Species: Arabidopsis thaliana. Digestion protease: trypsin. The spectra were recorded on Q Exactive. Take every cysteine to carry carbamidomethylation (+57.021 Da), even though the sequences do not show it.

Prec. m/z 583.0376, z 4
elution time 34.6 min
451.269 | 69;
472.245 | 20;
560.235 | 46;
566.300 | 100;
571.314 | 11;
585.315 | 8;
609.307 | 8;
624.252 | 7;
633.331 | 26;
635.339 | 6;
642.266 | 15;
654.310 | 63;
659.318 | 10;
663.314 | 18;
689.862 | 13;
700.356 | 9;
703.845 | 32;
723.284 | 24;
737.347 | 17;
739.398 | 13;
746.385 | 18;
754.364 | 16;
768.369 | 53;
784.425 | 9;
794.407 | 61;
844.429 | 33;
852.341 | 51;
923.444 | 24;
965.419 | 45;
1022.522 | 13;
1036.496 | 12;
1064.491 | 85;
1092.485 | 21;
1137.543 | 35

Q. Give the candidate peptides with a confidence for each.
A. {"SKGDGDYELVKDVEIDDYLR": 0.99}

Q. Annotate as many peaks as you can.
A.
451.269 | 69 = y3;
472.245 | 20 = internal KDVE;
560.235 | 46 = b6;
566.300 | 100 = y4;
571.314 | 11 = unknown;
585.315 | 8 = unknown;
609.307 | 8 = unknown;
624.252 | 7 = unknown;
633.331 | 26 = y10++;
635.339 | 6 = unknown;
642.266 | 15 = unknown;
654.310 | 63 = b12++;
659.318 | 10 = unknown;
663.314 | 18 = y5-H2O;
689.862 | 13 = unknown;
700.356 | 9 = unknown;
703.845 | 32 = b13++;
723.284 | 24 = b7;
737.347 | 17 = unknown;
739.398 | 13 = y12++;
746.385 | 18 = unknown;
754.364 | 16 = unknown;
768.369 | 53 = b14++;
784.425 | 9 = unknown;
794.407 | 61 = y6;
844.429 | 33 = unknown;
852.341 | 51 = b8;
923.444 | 24 = y7;
965.419 | 45 = b9;
1022.522 | 13 = y8;
1036.496 | 12 = a10;
1064.491 | 85 = b10;
1092.485 | 21 = unknown;
1137.543 | 35 = y9